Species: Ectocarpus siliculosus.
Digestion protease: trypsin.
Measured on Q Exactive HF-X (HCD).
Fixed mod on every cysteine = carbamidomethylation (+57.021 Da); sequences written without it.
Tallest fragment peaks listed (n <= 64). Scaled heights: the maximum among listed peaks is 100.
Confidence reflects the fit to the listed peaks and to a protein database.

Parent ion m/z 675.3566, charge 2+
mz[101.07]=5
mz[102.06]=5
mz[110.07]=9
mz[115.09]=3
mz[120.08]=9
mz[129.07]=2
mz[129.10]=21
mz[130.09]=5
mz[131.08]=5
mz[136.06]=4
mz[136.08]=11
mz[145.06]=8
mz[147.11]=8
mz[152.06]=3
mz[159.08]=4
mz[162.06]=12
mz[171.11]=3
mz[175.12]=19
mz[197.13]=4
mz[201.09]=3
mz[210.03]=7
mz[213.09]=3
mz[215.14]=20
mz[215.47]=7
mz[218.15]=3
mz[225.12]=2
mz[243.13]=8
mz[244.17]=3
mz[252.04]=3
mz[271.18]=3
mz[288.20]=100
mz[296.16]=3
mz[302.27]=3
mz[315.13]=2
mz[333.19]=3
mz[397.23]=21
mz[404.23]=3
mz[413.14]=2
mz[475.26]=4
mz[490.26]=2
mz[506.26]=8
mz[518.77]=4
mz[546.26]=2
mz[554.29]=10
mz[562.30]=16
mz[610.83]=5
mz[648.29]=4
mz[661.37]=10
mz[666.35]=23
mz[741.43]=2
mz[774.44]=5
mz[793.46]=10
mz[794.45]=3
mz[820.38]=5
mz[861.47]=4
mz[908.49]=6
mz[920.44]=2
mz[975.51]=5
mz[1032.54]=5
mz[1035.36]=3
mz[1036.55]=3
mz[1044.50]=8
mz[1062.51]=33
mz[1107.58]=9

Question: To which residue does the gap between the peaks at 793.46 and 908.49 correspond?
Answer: The gap is 115.03, which matches aspartate (D), residue mass 115.03.

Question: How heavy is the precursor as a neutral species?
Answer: Take the m/z, subtract 1.00728, multiply what remains by 2, and you get 1348.699 Da.

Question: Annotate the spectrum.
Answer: 175.12 y1 +R; 288.20 y2 +L; 793.46 y6; 397.23 y6²⁺; 908.49 y7 +D; 1036.55 y8 +Q; 518.77 y8²⁺; 1107.58 y9 +A; 554.29 y9²⁺; 610.83 y10²⁺ +I; 243.13 b2 +EI; 1062.51 b9; 271.18 y2-NH3; 225.12 b2-H2O; 296.16 b3-H2O; 1044.50 b9-H2O; 102.06 a1; 215.14 a2; 666.35 parent-H2O²⁺; 244.17 internal K[+14.0157]T; 315.13 internal AQD; 506.26 internal DFK[+14.0157]T; 101.07 Imm-Q; 120.08 Imm-F

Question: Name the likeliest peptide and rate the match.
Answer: EIAQDFK[+14.0157]TDLR
Estimated probability: 0.99

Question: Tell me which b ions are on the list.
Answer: b2 and b9.

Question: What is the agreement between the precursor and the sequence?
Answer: Calculation gives m/z 675.3566, hence an error of 0.0 ppm.

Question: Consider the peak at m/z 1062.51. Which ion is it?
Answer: The annotation at m/z 1062.51 is b9, which stands for the first 9 residues (EIAQDFKTD), charge 1+.

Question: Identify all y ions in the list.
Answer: y1, y2, y6, y7, y8, y9 and y10.